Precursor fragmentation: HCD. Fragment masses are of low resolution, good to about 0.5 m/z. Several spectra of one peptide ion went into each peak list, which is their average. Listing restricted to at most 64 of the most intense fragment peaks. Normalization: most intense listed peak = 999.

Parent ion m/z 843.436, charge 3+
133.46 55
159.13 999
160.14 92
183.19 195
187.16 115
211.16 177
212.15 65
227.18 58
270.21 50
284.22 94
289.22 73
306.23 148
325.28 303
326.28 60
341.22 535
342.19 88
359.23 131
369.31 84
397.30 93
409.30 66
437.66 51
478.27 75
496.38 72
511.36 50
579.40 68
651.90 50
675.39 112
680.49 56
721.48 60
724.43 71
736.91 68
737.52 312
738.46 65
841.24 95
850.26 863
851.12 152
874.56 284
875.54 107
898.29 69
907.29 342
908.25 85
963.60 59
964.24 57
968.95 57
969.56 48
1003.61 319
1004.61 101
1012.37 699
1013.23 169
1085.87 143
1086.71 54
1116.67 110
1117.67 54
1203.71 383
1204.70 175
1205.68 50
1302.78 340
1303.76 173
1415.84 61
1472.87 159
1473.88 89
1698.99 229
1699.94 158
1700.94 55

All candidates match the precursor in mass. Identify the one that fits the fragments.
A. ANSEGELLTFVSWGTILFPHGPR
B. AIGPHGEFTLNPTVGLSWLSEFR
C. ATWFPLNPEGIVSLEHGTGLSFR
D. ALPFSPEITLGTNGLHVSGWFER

C, sequence ATWFPLNPEGIVSLEHGTGLSFR.

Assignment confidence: near certain
Peak identities: 409.30 is y3, 579.40 is y5, 680.49 is y6, 737.52 is y7, 369.31 is y7^2, 874.56 is y8, 1003.61 is y9, 1116.67 is y10, 1203.71 is y11, 1302.78 is y12, 651.90 is y12^2, 1415.84 is y13, 1472.87 is y14, 736.91 is y14^2, 1698.99 is y16, 850.26 is y16^2, 907.29 is y17^2, 963.60 is y18^2, 1012.37 is y19^2, 675.39 is y19^3, 1085.87 is y20^2, 724.43 is y20^3, 359.23 is b3, 841.24 is y16-H2O^2, 898.29 is y17-H2O^2, 341.22 is b3-H2O, 478.27 is a4, 159.13 is imm(W), 738.46 is y7 isotope, 875.54 is y8 isotope, 1004.61 is y9 isotope, 1117.67 is y10 isotope, 1204.70 is y11 isotope, 1303.76 is y12 isotope, 1473.88 is y14 isotope, 1699.94 is y16 isotope